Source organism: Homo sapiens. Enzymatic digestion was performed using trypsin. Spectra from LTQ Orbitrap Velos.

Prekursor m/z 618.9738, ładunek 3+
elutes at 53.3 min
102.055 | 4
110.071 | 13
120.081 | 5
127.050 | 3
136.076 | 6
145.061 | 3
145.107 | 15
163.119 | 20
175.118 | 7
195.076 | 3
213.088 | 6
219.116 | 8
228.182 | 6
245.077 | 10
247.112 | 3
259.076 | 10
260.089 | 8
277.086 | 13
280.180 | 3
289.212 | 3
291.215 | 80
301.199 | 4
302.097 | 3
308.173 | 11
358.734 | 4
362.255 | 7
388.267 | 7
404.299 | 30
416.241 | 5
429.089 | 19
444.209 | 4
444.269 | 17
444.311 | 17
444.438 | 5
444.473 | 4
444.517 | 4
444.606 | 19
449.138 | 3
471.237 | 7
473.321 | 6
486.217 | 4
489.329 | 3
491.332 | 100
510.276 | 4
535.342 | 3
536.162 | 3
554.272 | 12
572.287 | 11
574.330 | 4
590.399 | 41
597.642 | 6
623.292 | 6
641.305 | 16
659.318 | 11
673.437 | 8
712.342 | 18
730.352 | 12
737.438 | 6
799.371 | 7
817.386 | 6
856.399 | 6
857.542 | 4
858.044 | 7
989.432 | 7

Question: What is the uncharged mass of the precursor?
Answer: M = (m/z − 1.00728) × 3 = 1853.900 Da.

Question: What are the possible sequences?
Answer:
1. (+144.10)-YYTSASGDEM(+15.99)VSLK(+144.10), probability 0.99

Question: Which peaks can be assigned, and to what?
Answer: y1 = 291.215 | y2 = 404.299 | y3 = 491.332 | y4 = 590.399 | y5 = 737.438 | b1 = 308.173 | b2 = 471.237 | b3 = 572.287 | b4 = 659.318 | b5 = 730.352 | b6 = 817.386 | b8 = 989.432 | y3-H2O = 473.321 | y5-CH4SO = 673.437 | b3-H2O = 554.272 | b4-H2O = 641.305 | b5-H2O = 712.342 | b6-H2O = 799.371 | b7-H2O = 856.399 | a1 = 280.180 | p-CH4SO 3+ = 597.642 | SG-H2O internal = 127.050 | SG internal = 145.061 | M(+15.99)V-CO internal = 219.116 | DE internal = 245.077 | M(+15.99)V internal = 247.112 | EM(+15.99)-H2O internal = 259.076 | SGD internal = 260.089 | EM(+15.99) internal = 277.086 | GDE internal = 302.097 | GDEM(+15.99) internal = 449.138 | E immonium = 102.055 | Y immonium = 136.076 | intact tag = 145.107

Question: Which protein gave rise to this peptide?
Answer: Heat shock protein HSP 90-alpha (HSP90AA1, P07900), residues 465 to 478.

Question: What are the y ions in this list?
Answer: y1, y2, y3, y4 and y5.